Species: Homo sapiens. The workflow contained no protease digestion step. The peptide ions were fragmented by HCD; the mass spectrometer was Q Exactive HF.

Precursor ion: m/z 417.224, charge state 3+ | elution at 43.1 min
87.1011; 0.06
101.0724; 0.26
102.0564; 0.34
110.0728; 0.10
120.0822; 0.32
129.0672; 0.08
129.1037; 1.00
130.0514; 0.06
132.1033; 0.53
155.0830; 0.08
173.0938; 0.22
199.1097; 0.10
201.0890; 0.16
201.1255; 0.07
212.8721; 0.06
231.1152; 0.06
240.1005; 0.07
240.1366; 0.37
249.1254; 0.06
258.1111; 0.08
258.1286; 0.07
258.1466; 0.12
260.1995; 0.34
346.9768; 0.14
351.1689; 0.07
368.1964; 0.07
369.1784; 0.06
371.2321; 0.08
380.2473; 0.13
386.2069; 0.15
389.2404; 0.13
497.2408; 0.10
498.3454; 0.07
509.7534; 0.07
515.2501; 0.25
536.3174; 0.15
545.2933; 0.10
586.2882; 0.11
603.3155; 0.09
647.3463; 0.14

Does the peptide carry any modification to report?
None to report.

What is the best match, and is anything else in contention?
KEQEAQFEKL
ID confidence: confident
Other possibilities: nothing close

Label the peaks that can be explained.
132.1033 = y1+; 260.1995 = y2+; 389.2404 = y3+; 536.3174 = y4+; 258.1466 = b2+; 386.2069 = b3+; 515.2501 = b4+; 258.1286 = b4++; 586.2882 = b5+; 371.2321 = y3-H2O+; 647.3463 = y5-NH3+; 240.1366 = b2-H2O+; 369.1784 = b3-NH3+; 497.2408 = b4-H2O+; 249.1254 = b4-H2O++; 173.0938 = int. EA-CO; 201.0890 = int. EA; 240.1005 = int. EQ-H2O; 258.1111 = int. EQ; 101.0724 = Q immonium; 102.0564 = E immonium; 120.0822 = F immonium

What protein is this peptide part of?
Catenin delta-1 (CTNND1, O60716), residues 17 to 26.

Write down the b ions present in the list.
b2, b3, b4 and b5.

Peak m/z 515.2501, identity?
It is b4+ at m/z 515.2501: the first 4 residues (KEQE), charge 1+.